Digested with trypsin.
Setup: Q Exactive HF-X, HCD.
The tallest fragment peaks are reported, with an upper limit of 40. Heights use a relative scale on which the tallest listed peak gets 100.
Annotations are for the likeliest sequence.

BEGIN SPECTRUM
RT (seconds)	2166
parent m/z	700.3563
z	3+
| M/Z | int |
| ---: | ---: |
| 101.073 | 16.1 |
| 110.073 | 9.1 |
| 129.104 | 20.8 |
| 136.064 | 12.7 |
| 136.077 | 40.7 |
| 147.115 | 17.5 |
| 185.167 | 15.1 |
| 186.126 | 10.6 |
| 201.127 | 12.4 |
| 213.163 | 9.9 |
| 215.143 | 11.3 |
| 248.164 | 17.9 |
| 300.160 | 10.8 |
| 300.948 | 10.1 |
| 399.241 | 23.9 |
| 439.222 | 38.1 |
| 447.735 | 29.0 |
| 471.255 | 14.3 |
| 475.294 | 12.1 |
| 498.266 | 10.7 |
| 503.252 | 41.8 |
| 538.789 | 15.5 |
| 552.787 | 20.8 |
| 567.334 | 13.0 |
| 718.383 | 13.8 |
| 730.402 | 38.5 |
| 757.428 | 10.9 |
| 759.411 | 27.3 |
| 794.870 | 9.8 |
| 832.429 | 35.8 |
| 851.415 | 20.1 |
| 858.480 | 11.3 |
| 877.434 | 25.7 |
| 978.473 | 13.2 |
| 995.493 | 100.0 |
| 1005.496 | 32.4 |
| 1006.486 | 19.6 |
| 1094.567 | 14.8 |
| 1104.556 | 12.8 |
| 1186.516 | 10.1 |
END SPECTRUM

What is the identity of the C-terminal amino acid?
It is lysine (K).

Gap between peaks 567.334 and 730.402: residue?
Difference 163.068, in line with tyrosine (Y) (residue mass 163.063).

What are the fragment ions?
y1 +K (147.115); y2 +T (248.164); y4 +QV (475.294); y6 +NE (718.383); y7 +N (832.429); y8 +Y (995.493); y9 +V (1094.567); b3 +LER (399.241); b5 +PA (567.334); b6 +Y (730.402); b7 +M(ox) (877.434); b7²⁺ (439.222); b8 +Q (1005.496); b8²⁺ (503.252); b9 +V (1104.556); b9²⁺ (552.787); y1-H2O (129.104); y8-NH3 (978.473); a2 (215.143); VT internal (201.127); Q immonium (101.073); Y immonium (136.077)

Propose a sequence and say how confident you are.
LERPAYM(ox)QVYNNEQVTK - 0.99

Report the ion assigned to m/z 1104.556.
Peak at m/z 1104.556, assigned b9: the first 9 residues (LERPAYMQV), charge 1+.

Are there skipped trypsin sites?
Missed sites: 0.